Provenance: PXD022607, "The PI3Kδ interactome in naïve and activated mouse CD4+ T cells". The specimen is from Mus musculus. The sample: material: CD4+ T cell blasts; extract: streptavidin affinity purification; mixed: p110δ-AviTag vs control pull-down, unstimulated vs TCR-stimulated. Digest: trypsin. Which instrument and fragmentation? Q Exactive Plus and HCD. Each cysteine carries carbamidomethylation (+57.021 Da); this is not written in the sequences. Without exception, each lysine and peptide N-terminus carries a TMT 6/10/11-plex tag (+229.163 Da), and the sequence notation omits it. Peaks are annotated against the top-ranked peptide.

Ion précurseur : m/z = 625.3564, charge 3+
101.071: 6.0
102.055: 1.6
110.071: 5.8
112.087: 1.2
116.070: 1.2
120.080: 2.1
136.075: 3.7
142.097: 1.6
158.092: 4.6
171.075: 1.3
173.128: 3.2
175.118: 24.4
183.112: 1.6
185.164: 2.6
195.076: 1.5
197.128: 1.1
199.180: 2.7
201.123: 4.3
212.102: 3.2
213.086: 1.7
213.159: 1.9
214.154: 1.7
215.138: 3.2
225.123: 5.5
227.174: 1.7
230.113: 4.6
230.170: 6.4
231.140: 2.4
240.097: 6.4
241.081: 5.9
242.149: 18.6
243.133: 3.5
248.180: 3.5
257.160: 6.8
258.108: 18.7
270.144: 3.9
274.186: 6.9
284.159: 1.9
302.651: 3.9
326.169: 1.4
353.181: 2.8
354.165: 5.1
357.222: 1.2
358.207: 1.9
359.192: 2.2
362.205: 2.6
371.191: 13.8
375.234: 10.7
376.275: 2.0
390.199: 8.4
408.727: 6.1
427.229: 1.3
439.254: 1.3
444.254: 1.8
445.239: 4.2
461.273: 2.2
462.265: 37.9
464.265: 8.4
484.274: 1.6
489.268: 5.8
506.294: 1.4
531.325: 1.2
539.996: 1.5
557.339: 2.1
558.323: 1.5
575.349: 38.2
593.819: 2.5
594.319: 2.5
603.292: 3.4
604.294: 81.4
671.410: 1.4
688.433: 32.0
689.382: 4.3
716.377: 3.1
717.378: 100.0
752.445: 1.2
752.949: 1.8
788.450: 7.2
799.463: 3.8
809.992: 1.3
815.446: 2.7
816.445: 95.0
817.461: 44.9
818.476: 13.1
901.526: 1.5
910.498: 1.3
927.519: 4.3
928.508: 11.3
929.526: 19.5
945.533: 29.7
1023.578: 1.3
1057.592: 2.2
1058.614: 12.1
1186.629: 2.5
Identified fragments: y1 at 175.118; y2 at 274.186; y3 at 375.234; y4 at 462.265; y5 at 575.349; y6 at 688.433; y8 at 945.533; y9 at 1058.614; b1 at 390.199; b2 at 489.268; b3 at 604.294; b4 at 717.378; b5 at 816.445; b6 at 929.526; b7 at 1057.592; b8 at 1186.629; y1-NH3 at 158.092; y2-NH3 at 257.160; y3-H2O at 357.222; y3-NH3 at 358.207; y4-H2O at 444.254; y4-NH3 at 445.239; y5-H2O at 557.339; y5-NH3 at 558.323; y6-NH3 at 671.410; y7-H2O at 799.463; y8-H2O at 927.519; y8-NH3 at 928.508; y8-H2O++ at 464.265; a1 at 362.205; a2 at 461.273; a4 at 689.382; a5 at 788.450; internal-IS-CO at 173.128; internal-IS-H2O at 183.112; internal-LV-CO at 185.164; internal-LI-CO at 199.180; internal-IS at 201.123; internal-LV at 213.159; internal-IQ-CO at 214.154; internal-EL-CO at 215.138; internal-EL-H2O at 225.123; internal-LI at 227.174; internal-QE-CO at 230.113; internal-QE-H2O at 240.097; internal-IQ at 242.149; internal-EL at 243.133; internal-QE at 258.108; internal-IQE-H2O at 353.181; internal-IQE at 371.191; internal-IQEL at 484.274; imm. Q at 101.071; imm. E at 102.055; imm. R-NH3 at 112.087; cleaved tag at 230.170
Best candidate: CVDLVIQELISTVR, very high
Formula: C79[13C]4H145N20[15N]O25S
Calculated monoisotopic mass: 1873.0546 Da
Precursor mass error: -3.8 ppm
Intensity explained: 82%
Bond coverage: 13 of 13
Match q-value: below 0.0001
Source protein: Dynamin-2 (Dnm2, P39054)
Species: Mus musculus
Measured neutral mass: 1873.047 Da
Residues whose order the peaks leave open: none